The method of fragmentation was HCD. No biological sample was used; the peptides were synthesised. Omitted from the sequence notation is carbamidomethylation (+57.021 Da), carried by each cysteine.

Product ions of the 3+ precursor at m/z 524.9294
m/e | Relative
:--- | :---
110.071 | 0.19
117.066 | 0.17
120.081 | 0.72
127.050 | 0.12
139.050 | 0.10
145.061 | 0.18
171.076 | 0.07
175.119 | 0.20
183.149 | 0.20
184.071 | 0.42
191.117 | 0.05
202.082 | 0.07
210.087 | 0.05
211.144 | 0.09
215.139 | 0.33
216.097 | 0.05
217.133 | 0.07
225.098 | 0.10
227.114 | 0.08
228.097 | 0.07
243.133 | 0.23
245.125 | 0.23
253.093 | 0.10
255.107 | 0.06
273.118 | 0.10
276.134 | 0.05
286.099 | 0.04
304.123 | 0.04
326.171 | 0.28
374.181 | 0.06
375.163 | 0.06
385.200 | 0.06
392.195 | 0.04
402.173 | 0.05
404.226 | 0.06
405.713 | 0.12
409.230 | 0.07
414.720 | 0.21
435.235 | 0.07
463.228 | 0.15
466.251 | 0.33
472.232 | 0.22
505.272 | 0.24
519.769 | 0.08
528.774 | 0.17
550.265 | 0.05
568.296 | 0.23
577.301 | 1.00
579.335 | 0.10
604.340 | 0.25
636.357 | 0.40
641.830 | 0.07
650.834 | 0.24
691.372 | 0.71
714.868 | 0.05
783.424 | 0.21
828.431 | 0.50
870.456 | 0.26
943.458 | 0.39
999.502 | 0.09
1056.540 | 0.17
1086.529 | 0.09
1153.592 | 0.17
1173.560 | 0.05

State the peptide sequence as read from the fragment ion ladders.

The precursor m/z of 524.9294 at charge 3+ translates to a neutral mass of 1571.766 Da.

Beginning at water plus a proton (19.018), read the y ions from the C-terminus:
y1 175.119: +156.101 = R
y3 404.226: +229.107 = possibly Q + T
y4 505.272: +101.046 = T
y5 604.340: +99.068 = V
y6 691.372: +87.032 = S
y7 828.431: +137.059 = H
y8 943.458: +115.027 = D
y9 1056.540: +113.082 = L/I
y10 1153.592: +97.052 = P
How far from the last y ion to MH+? 419.18 = a gap of unknown composition

Take a proton (1.007) as the start and read the b series from the N-terminus:
b2 145.061: +144.054 = possibly G + S
b3 202.082: +57.021 = G
b4 273.118: +71.036 = A

The complement of y 1153.592 lies 147.07 from b 273.118: F

Combined: [144.054]GAFPLDHSVT[229.107]R. These steps give only the mass of each gap. L = Leu or Ile.

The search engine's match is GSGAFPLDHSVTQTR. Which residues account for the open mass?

144.054 = GS (calculated 144.053)
229.107 = QT (calculated 229.106)
Peptide mass: 1571.769 Da (calculated).

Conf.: 0.99
Peak assignments:
| m/z | ion |
|---|---|
| 110.071 | imm(H) |
| 117.066 | a2 |
| 120.081 | imm(F) |
| 127.050 | b2-H2O |
| 145.061 | b2 |
| 175.119 | y1 |
| 183.149 | internal PL-CO |
| 184.071 | b3-H2O |
| 202.082 | b3 |
| 211.144 | internal PL |
| 216.097 | internal SGA |
| 225.098 | internal HS |
| 245.125 | a4 |
| 253.093 | internal DH |
| 255.107 | b4-H2O |
| 273.118 | b4 |
| 276.134 | internal GAF |
| 326.171 | internal PLD |
| 402.173 | b5-H2O |
| 404.226 | y3 |
| 405.713 | y7-H2O++ |
| 414.720 | y7++ |
| 463.228 | y8-H2O++ |
| 472.232 | y8++ |
| 505.272 | y4 |
| 519.769 | y9-H2O++ |
| 528.774 | y9++ |
| 550.265 | internal PLDHS |
| 568.296 | y10-H2O++ |
| 577.301 | y10++ |
| 604.340 | y5 |
| 641.830 | y11-H2O++ |
| 650.834 | y11++ |
| 691.372 | y6 |
| 714.868 | y13++ |
| 828.431 | y7 |
| 943.458 | y8 |
| 1056.540 | y9 |
| 1153.592 | y10 |